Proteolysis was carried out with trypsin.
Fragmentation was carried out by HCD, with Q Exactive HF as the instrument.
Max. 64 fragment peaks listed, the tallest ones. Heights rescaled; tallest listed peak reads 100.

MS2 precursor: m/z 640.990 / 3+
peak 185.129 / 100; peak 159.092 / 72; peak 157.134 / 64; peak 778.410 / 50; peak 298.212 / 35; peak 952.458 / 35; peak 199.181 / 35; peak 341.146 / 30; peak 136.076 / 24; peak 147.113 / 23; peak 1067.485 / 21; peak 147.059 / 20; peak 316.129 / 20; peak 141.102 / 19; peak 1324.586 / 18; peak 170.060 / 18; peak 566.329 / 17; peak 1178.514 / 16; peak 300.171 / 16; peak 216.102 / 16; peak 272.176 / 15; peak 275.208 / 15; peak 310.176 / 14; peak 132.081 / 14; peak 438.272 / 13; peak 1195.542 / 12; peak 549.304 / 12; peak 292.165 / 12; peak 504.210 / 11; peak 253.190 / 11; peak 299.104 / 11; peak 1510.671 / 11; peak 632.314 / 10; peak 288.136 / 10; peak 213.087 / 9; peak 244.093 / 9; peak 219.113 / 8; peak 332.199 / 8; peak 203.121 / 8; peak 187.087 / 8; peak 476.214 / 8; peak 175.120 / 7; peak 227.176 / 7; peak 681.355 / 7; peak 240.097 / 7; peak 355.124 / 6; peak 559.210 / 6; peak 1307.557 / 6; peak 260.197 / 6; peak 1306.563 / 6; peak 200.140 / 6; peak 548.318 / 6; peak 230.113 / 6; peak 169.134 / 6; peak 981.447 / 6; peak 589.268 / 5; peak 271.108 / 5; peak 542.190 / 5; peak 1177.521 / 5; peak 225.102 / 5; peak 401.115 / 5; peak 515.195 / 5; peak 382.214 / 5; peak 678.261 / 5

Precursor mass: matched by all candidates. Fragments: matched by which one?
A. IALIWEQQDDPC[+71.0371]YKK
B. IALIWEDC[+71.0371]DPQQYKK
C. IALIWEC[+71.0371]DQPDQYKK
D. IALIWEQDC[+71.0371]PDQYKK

D fits best. Matched b and y ions stand at 9 for A, 9 for B, 11 for C and 13 for D.

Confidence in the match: probable, 90%
Explained peaks:
| m/z | ion |
|---|---|
| 185.129 | b2 |
| 159.092 | Imm-W |
| 157.134 | a2 |
| 778.410 | y6 |
| 298.212 | b3 |
| 952.458 | y7 |
| 199.181 | internal LI-CO |
| 341.146 | internal PDQ |
| 136.076 | Imm-Y |
| 147.113 | y1 |
| 1067.485 | y8 |
| 316.129 | internal WE |
| 1324.586 | y10 |
| 566.329 | y4 |
| 1178.514 | y9-NH3 |
| 300.171 | internal IW |
| 272.176 | internal IW-CO |
| 275.208 | y2 |
| 438.272 | y3 |
| 1195.542 | y9 |
| 549.304 | y4-NH3 |
| 292.165 | internal YK |
| 504.210 | internal PDQY |
| 1510.671 | y11 |
| 288.136 | internal WE-CO |
| 213.087 | internal PD |
| 244.093 | internal QD |
| 227.176 | internal LI |
| 681.355 | y5 |
| 1307.557 | y10-NH3 |
| 1306.563 | y10-H2O |
| 548.318 | y4-H2O |
| 589.268 | y9-H2O^2+ |
| 1177.521 | y9-H2O |
| 515.195 | internal QDC[+71.0371]P |